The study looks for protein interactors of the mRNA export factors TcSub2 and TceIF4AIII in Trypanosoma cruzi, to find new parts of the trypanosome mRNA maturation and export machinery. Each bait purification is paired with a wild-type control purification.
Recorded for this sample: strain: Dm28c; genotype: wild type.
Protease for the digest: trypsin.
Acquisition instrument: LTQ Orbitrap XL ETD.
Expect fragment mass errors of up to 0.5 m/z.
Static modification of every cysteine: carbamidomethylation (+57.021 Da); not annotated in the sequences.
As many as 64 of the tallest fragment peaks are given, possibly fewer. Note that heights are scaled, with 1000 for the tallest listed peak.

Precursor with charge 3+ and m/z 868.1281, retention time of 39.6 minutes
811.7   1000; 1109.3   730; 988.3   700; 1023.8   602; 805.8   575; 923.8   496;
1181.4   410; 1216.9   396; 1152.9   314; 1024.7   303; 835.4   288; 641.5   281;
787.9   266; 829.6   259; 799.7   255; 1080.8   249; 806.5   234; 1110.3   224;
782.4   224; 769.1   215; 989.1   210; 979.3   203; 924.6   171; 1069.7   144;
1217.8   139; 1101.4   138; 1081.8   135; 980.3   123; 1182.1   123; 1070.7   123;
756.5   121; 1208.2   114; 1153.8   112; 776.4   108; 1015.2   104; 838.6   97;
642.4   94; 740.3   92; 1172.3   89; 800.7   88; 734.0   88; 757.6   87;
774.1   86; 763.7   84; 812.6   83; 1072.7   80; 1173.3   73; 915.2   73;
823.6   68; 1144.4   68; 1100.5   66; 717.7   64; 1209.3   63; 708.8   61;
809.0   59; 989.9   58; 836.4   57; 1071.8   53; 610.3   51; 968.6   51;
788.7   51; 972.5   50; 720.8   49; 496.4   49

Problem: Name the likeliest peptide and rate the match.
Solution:
1. VAAGSGNAENGQLQHVTLVDKQPLR [confident, 99%]

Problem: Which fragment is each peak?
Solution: 641.5 [y5] | 756.5 [y6] | 968.6 [y8] | 1069.7 [y9] | 774.1 [y13^2] | 988.3 [y17^2] | 1023.8 [y18^2] | 1080.8 [y19^2] | 720.8 [y19^3] | 1109.3 [y20^2] | 1152.9 [y21^2] | 769.1 [y21^3] | 1181.4 [y22^2] | 787.9 [y22^3] | 1216.9 [y23^2] | 811.7 [y23^3] | 835.4 [y24^3] | 496.4 [y4-17] | 809.0 [b17-18^2] | 972.5 [b20-18^2] | 740.3 [b9-17 or b22^3] | 923.8 [y16^2 or b19^2] | 642.4 [y5 M+1] | 1070.7 [y9 M+1]